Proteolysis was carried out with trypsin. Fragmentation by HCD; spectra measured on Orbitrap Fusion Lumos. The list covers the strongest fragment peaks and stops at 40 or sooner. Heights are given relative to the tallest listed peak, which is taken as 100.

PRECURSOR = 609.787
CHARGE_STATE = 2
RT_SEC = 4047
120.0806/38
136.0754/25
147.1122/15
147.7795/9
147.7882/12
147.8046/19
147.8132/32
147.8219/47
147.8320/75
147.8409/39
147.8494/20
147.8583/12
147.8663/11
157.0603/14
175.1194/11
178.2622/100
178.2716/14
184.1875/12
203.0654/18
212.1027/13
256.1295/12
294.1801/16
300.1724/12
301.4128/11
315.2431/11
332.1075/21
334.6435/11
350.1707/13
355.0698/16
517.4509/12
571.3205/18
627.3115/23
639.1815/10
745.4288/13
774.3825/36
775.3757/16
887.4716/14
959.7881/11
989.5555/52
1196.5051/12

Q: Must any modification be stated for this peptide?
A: No, there is none to report.

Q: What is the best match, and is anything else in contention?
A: SDEIFFADFK 99%

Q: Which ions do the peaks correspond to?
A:
120.0806: imm. F
147.1122: y1
203.0654: b2
294.1801: y2
332.1075: b3
627.3115: y5
774.3825: y6

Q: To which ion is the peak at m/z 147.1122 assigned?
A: The annotation at m/z 147.1122 is y1, which stands for the last residue (K), charge 1+.

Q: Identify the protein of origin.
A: Rab3 GTPase-activating protein catalytic subunit (RAB3GAP1, A0A2I3LSE5, Papio anubis), residues 62 to 71.